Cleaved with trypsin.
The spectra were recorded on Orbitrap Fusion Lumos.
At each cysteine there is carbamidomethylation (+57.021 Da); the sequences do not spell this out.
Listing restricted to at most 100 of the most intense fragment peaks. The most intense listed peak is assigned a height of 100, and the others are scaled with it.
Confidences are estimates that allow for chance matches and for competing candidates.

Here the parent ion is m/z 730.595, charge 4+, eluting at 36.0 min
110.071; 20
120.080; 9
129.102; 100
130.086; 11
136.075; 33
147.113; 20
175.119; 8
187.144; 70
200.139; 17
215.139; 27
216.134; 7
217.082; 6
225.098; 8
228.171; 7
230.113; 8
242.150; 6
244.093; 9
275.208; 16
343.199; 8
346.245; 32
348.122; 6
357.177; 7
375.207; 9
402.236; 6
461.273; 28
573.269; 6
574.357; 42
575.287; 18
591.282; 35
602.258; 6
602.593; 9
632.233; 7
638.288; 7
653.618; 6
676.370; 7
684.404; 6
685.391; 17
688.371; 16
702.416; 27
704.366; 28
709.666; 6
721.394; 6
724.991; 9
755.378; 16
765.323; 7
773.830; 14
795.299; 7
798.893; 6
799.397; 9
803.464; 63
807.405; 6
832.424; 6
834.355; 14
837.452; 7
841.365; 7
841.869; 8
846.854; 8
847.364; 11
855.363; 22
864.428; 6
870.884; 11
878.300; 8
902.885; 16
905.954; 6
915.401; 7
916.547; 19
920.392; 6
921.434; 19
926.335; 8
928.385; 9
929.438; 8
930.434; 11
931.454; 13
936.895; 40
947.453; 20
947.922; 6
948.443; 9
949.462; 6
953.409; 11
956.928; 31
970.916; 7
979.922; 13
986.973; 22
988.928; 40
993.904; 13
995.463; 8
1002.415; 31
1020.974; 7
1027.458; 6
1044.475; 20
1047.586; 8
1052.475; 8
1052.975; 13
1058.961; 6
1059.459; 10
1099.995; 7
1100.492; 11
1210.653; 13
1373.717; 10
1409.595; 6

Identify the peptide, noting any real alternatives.
KVM[+15.9949]SELQDMDESHYYMITQLDAKK (prob. 0.99)

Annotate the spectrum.
mz,ion
110.071,Imm-H
129.102,y1-H2O
130.086,y1-NH3
136.075,Imm-Y
147.113,y1
187.144,int(IT-CO)
200.139,int(AK)
215.139,int(IT)
217.082,int(SE)
225.098,int(SH)
228.171,b2
230.113,int(TQ)
242.150,int(LQ)
244.093,int(QD)
275.208,y2
343.199,y6-NH3(2+)
346.245,y3
357.177,int(LQD)
375.207,b3
402.236,y7(2+)
461.273,y4
573.269,b5-H2O
574.357,y5
591.282,b5
676.370,a6
684.404,y6-H2O
685.391,y6-NH3
702.416,y6
704.366,b6
765.323,b13-NH3(2+)
773.830,b13(2+)
803.464,y7
832.424,b7
846.854,b14-NH3(2+)
855.363,b14(2+)
916.547,y8
921.434,y15(2+)
928.385,b15-NH3(2+)
929.438,b8-H2O
930.434,b8-NH3
936.895,b15(2+)
947.453,b8
993.904,b16-NH3(2+)
1002.415,b16(2+)
1044.475,y17(2+)
1047.586,y9
1058.961,b17(2+)
1059.459,b17(2+) M+1
1099.995,y18-NH3(2+)
1100.492,y18-NH3(2+) M+1
1210.653,y10
1373.717,y11
1409.595,b12

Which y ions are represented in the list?
y1, y2, y3, y4, y5, y6, y7, y8, y9, y10, y11, y15 and y17.

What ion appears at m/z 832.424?
The peak at m/z 832.424 is the ion b7, which here means the first 7 residues (KVMSELQ), charge 1+.

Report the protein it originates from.
Biopolymer transport protein ExbD/TolR (CLI71_07615, A0A0H5B023), residues 185 to 208; number of other genes with the same peptide: 1.

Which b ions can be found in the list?
b2, b3, b5, b6, b7, b8, b12, b13, b14, b15, b16 and b17.